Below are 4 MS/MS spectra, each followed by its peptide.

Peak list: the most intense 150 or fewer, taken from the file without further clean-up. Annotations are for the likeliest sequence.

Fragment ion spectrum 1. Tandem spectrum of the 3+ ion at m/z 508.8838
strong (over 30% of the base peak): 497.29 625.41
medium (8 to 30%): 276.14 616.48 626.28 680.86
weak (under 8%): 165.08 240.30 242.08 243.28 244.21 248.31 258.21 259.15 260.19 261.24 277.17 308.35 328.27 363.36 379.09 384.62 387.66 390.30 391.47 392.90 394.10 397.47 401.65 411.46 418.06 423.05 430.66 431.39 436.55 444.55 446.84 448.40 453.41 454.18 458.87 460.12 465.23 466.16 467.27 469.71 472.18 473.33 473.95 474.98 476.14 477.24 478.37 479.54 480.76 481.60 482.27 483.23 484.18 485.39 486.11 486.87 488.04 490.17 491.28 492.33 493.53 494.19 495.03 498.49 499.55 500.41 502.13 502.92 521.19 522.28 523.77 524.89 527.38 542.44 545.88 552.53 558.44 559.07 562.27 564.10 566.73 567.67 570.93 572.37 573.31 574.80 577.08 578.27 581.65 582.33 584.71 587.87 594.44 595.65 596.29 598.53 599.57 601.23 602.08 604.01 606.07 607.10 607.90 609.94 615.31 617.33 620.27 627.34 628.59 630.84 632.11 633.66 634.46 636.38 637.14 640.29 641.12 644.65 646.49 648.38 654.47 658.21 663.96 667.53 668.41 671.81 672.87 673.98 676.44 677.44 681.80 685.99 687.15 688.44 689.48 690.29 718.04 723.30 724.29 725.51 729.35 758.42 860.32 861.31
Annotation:
ion	m/z
y6	723.30
y10^2	581.65
y12^2 +QS	689.48
y2 or b2	276.14
b11-H2O^2 or y11-H2O^2	616.48
y11^2 or b11^2	625.41
b12-H2O^2 or y12-NH3^2	680.86
y6 M+1	724.29
Ranking:
- FQSNTSHSDMNEK [99%]
Bond coverage: 3 of 12 | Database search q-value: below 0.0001 | Residues whose order the peaks leave open: Q2-S3, N4-H7, S8-K13

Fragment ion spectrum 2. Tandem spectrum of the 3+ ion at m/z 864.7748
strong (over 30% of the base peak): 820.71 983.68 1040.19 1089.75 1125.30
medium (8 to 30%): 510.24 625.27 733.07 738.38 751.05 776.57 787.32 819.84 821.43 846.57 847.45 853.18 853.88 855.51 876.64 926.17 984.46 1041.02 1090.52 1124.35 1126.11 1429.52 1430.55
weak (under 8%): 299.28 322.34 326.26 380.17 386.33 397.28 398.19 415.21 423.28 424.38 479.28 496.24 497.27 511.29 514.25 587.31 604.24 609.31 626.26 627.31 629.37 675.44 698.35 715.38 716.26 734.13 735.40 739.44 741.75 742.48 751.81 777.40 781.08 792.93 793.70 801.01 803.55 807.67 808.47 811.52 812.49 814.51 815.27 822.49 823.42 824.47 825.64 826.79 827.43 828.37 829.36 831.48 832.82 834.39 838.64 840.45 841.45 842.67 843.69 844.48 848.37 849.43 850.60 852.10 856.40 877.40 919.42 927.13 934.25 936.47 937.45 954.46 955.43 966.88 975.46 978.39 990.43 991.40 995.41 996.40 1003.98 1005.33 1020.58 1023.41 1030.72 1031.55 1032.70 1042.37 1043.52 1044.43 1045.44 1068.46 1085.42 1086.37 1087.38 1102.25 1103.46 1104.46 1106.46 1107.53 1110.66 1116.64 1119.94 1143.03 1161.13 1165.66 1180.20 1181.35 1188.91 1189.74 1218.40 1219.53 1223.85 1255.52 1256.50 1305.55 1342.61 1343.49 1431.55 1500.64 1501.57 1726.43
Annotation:
ion	m/z
y6	629.37
y9 +FED	1020.58
y10 +S	1107.53
y13^2 +DNQ	733.07
y14^2 +S	776.57
y15^2 +S	819.84
y16^2 +L	876.64
y17^2 +V	926.17
y18^2 +D	983.68
y19^2 +L	1040.19
y20^2 +V	1089.75
y21^2 +A	1125.30
b5	415.21
b6 +V	514.25
b8 +LD	742.48
b9 +V	841.45
b10 +L	954.46
y8-H2O	855.51
b16^2 or y22-H2O^3	787.32
y8-H2O M+1	856.40
b10 M+1	955.43
Ranking:
- GGTQAVLDVLSSDNQSFEDKIGALK [99%]
Bond coverage: 12 of 24 | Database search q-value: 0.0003 | Residues whose order the peaks leave open: G1-Q4, D13-Q15, F17-D19, K20-K25

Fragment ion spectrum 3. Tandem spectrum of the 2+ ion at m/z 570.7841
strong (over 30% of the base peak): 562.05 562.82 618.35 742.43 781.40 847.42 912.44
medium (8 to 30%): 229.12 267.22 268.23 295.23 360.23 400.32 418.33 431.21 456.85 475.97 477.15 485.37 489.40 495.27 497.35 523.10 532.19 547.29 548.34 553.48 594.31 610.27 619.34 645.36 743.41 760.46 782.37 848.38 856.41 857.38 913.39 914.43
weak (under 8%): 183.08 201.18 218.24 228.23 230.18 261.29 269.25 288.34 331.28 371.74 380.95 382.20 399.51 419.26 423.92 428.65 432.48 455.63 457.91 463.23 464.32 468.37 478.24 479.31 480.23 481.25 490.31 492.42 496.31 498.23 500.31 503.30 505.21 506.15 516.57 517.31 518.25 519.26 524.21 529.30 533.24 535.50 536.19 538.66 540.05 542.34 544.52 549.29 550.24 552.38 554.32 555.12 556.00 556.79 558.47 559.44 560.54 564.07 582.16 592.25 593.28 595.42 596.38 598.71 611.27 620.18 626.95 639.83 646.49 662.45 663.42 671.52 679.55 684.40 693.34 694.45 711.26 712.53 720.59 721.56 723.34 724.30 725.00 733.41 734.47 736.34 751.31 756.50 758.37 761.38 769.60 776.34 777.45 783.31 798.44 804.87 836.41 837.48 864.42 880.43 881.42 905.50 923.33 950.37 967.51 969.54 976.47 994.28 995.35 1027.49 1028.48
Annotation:
ion	m/z
y2 +AK	218.24
y3 +L	331.28
y4 +S	418.33
y5 +E	547.29
y6 +A	618.35
y7 +Y	781.40
y8 +M	912.44
y8^2	456.85
y9 +D	1027.49
b2 +LD	229.12
b3 +M	360.23
b4 +Y	523.10
b5 +A	594.31
b6 +E	723.34
b8 +SL	923.33
y4-H2O	400.32
y5-H2O	529.30
b4-H2O	505.21
b9-H2O	976.47
a4	495.27
precursor-H2O^2	562.05
y4 M+1	419.26
b4 M+1	524.21
b5 M+1	595.42
y6 M+1	619.34
y7 M+1	782.37
y8 M+1	913.39
y9 M+1	1028.48
Ranking:
- LDMYAESLAK [99%]
Bond coverage: 8 of 9 | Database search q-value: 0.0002 | Residues whose order the peaks leave open: A9-K10

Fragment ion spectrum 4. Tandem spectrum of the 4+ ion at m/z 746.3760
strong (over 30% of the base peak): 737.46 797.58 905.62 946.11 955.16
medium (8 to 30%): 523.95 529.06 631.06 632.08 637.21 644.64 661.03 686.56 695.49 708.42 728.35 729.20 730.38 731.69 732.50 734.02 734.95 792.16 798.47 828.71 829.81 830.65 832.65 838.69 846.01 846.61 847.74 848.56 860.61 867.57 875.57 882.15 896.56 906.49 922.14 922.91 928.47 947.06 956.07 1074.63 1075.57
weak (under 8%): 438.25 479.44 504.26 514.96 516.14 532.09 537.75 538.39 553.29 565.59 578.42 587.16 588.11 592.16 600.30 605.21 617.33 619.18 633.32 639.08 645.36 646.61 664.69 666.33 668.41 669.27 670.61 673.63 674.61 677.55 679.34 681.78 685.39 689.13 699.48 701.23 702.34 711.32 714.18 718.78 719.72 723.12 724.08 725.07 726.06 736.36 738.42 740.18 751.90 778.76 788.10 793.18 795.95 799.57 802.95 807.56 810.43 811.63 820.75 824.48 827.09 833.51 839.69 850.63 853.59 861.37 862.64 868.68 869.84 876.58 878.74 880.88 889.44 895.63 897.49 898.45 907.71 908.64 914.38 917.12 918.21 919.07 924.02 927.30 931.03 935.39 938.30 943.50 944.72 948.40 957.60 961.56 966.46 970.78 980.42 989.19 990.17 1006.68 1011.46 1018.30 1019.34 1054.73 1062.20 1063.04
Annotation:
ion	m/z
y7	875.57
y11^2	661.03
y13^2 +LC(cam)	797.58
y15^2 +DT	905.62
y16^2 +V	955.16
b7	860.61
b8 +T	961.56
b9 +I	1074.63
b12^2 +VDT	695.49
y16-H2O^2	946.11
y7 M+1	876.58
b9 M+1	1075.57
Ranking:
- VKEFQVETIVDTLC(cam)SNMISDKEQLR [99%]
Bond coverage: 7 of 24 | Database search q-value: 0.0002 | Residues whose order the peaks leave open: V1-E7, D11-T12, L13-C14, S15-I18, S19-R25

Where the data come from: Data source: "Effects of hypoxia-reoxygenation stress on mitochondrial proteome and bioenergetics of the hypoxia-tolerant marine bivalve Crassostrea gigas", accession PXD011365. This sample is of Magallana gigas origin. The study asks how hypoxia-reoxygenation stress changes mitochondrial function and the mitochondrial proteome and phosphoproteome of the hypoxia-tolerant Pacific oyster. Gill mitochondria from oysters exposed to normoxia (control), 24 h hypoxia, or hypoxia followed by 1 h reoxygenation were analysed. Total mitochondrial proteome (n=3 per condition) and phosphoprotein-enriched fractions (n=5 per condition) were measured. The proteins underwent trypsin digestion. Fragments were measured at unit resolution, so match them within 0.5 m/z.